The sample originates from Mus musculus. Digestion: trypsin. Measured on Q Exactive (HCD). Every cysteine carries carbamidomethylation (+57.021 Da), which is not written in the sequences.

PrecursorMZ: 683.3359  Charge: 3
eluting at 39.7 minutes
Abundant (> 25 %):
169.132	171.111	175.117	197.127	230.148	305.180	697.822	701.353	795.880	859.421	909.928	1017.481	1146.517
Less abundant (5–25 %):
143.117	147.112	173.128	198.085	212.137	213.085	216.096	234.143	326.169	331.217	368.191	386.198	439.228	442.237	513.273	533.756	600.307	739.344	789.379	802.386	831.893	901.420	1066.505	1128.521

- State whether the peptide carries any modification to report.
  Yes. Modification(s): oxidation on M7.

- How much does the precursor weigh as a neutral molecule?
  Mass (neutral) 2046.986 Da, computed as (m/z − 1.00728) × 3.

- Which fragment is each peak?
  147.112 -> y1, 305.180 -> y3, 442.237 -> y4, 513.273 -> y5, 600.307 -> y6, 701.353 -> y7, 859.421 -> y9, 1017.481 -> y11, 1146.517 -> y12, 909.928 -> y18++, 230.148 -> b2, 789.379 -> b7, 1128.521 -> y12-H2O, 901.420 -> y18-NH3++, 212.137 -> b2-H2O, 169.132 -> PV-CO internal, 197.127 -> PV internal, 198.085 -> GTG-H2O internal, 216.096 -> GTG internal, 326.169 -> PVE internal

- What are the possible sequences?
  TKPVESM[Oxidation]LEGTGTTSAHGTK (very strong)

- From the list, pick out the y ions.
  y1, y3, y4, y5, y6, y7, y9, y11, y12 and y18.

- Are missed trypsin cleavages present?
  Zero missed sites.

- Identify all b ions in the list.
  b2 and b7.